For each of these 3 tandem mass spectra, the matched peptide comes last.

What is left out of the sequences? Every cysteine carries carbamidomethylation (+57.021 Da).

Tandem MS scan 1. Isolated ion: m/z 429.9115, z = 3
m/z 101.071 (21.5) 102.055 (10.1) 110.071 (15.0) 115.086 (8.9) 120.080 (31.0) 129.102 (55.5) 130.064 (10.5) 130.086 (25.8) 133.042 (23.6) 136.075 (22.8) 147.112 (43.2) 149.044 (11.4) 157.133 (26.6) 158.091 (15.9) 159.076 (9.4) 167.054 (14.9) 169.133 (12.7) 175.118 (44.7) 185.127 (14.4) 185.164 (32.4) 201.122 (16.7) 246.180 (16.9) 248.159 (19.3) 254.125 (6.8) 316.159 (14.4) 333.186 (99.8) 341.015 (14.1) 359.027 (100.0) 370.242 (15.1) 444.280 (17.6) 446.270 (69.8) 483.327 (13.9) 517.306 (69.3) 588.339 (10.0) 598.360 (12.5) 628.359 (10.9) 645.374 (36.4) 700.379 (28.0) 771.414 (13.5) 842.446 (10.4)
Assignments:
101.071 imm. Q
120.080 b2-H2O^2
133.042 imm. C(cam)
157.133 internal AI-CO
158.091 y1-NH3
159.076 internal GT
175.118 y1
185.127 internal AI
316.159 y3-NH3
333.186 y3
370.242 b3
446.270 y4
483.327 b4
517.306 y5
588.339 y6
700.379 b6
771.414 b7
842.446 b8
First choice: KQLLCGAAIGTR (very high)

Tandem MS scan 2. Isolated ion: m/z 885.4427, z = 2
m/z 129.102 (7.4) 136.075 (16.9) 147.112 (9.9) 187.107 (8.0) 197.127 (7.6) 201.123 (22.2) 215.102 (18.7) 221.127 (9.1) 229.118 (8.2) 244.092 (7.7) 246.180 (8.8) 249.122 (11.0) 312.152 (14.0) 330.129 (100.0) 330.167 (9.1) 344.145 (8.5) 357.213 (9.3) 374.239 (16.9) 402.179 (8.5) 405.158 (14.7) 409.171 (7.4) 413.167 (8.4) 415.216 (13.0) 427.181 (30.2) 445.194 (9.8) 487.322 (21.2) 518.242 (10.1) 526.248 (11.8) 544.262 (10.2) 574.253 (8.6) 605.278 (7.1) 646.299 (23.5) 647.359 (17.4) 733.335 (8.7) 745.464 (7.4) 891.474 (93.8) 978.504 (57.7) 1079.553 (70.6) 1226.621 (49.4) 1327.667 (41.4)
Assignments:
129.102 y1-H2O
147.112 y1
187.107 a2
201.123 internal DL-CO
215.102 b2
221.127 internal TF-CO
229.118 internal DL
246.180 y2
249.122 internal TF
312.152 internal DLT-H2O
330.129 b3
330.167 internal DLT
344.145 internal DDL
357.213 y3-NH3
374.239 y3
402.179 internal CLQ
405.158 internal PFC
445.194 internal DDLT
487.322 y4
518.242 internal PFCL
526.248 b5-H2O
544.262 b5
646.299 internal PFCLQ
891.474 y7
978.504 y8
1079.553 y9
1226.621 y10
1327.667 y11
First choice: VDDLTFTSPFCLQVK (very high)

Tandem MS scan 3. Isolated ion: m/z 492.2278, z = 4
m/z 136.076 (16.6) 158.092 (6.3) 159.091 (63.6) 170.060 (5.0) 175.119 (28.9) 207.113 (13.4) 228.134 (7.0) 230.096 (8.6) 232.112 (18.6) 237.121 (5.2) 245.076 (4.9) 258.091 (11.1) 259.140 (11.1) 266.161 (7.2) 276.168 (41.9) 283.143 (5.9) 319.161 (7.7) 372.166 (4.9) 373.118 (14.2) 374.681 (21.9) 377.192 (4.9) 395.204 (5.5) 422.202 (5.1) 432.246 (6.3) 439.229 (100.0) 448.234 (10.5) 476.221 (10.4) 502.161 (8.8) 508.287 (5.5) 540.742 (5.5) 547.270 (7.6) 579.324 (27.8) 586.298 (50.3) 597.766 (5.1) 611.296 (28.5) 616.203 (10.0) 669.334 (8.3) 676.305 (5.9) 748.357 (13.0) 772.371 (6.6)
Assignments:
136.076 imm. Y
158.092 y1-NH3
159.091 imm. W
175.119 y1
230.096 internal PC-CO
245.076 internal DE
258.091 internal PC
259.140 y2-NH3
266.161 b2
276.168 y2
373.118 internal PCD
377.192 b3-H2O
395.204 b3
422.202 y3-NH3
439.229 y3
476.221 b8^2
502.161 internal PCDE
508.287 b4
540.742 b9^2
579.324 b5
586.298 y4
597.766 b10^2
616.203 internal PCDEN
772.371 y5
First choice: HKELAPCDENWFYTR (very high)

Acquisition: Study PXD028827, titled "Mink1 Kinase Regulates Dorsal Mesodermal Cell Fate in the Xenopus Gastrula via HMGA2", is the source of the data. The sample material stems from Xenopus tropicalis. Acquisition was done on LTQ Orbitrap Elite.